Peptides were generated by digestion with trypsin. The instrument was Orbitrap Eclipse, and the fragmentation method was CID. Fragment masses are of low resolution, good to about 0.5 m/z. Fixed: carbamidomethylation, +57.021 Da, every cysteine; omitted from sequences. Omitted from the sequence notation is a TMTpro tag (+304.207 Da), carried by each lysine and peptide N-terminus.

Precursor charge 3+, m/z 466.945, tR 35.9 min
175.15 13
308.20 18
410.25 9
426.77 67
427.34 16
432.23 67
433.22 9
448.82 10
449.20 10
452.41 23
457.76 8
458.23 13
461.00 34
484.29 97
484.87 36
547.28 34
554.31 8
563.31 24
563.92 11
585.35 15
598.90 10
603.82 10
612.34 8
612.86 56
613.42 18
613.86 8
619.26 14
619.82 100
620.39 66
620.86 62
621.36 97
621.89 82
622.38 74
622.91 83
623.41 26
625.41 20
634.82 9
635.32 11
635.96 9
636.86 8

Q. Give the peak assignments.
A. y_1 (175.15); y_4 (432.23); y_5 (547.28); b_2^2 (426.77); b_3^2 (484.29); b_5^2 (563.31); b_6^2 (612.86); precursor-18^3 (461.00); y_4 iso1 (433.22)

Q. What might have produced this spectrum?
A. KDDGTVR
P(correct): 95%
Alternative assignments: none in contention

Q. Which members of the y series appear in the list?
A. y1, y4 and y5.

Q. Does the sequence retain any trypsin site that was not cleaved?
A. Uncut after K1; total 1.